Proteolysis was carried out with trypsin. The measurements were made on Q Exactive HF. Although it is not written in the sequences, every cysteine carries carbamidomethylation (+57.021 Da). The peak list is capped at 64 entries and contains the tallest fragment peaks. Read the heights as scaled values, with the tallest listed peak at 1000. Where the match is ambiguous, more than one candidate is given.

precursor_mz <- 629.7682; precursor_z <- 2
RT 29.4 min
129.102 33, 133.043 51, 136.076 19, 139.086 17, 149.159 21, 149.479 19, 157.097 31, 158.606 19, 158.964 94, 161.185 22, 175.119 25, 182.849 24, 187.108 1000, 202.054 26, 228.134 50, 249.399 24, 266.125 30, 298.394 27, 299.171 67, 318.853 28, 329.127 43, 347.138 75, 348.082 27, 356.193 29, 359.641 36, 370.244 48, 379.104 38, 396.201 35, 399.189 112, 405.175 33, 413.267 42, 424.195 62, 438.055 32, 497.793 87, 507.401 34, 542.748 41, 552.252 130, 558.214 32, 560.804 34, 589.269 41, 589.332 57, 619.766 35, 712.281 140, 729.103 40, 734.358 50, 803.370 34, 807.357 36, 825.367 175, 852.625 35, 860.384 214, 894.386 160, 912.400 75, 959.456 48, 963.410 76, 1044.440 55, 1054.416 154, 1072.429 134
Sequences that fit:
  ANTHQCLSCPA [0.99]
PTMs: only the fixed ones
Calculated monoisotopic mass: 1257.5230 Da
Precursor mass error: -0.9 ppm
Matched intensity: 57%
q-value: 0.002
Precursor neutral mass: 1257.522 Da
Peptide ends: one end was not made by the enzyme
Fragment assignments:
| m/z | ion |
|---|---|
| 133.043 | C(cam) immonium |
| 187.108 | y2 |
| 266.125 | int HQ |
| 329.127 | y3-H2O |
| 347.138 | y3 |
| 396.201 | a4 |
| 424.195 | b4 |
| 552.252 | b5 |
| 712.281 | b6 |
| 807.357 | b7-H2O |
| 825.367 | b7 |
| 894.386 | b8-H2O |
| 912.400 | b8 |
| 1044.440 | a9 |
| 1054.416 | b9-H2O |
| 1072.429 | b9 |